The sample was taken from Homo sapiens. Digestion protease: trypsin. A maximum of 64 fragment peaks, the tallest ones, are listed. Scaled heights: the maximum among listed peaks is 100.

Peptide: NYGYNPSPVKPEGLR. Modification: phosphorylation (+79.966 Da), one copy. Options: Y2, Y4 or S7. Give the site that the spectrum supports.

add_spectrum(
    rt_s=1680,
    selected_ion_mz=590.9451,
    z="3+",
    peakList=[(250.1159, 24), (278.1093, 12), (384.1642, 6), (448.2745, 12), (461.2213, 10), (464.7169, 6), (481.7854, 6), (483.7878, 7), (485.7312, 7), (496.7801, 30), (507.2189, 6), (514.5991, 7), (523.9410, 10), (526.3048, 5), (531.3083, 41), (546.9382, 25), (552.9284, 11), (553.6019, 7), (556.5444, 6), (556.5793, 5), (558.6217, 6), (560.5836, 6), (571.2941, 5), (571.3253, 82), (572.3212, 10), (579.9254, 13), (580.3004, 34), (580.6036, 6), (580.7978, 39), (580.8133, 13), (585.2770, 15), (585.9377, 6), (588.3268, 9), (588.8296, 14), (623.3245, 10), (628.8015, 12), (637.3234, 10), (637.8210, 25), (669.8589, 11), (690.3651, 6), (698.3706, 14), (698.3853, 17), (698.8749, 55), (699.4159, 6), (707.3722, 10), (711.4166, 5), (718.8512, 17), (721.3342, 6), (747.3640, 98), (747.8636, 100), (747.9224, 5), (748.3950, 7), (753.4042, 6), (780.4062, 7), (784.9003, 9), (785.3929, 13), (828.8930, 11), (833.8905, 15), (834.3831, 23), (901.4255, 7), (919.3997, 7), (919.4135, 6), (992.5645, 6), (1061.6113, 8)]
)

Fits S7, not Y4: y10++ at 580.3004 and y11++ at 637.3234. On the basis of y10++ at 580.3004, y12++ at 718.8512 and y13++ at 747.3640, the site that fits is S7, not Y2. The modified residue is S7: NYGYNPS[+79.9663]PVKPEGLR.

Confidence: 99%
Fragment matches:
ion	m/z
a2	250.1159
b2	278.1093
y8++	448.2745
y10-H3PO4++	531.3083
y10-H2O++	571.2941
y5	571.3253
y10++	580.3004
y10++ iso1	580.7978
parent-NH3+++	585.2770
y11-H3PO4++	588.3268
y11-H3PO4++ iso1	588.8296
y11-NH3++	628.8015
y11++	637.3234
y12-H3PO4++	669.8589
y13-H3PO4++	698.3706
y6	699.4159
y12++	718.8512
y13++	747.3640
y13++ iso1	747.8636
y14++	828.8930
y10-H3PO4	1061.6113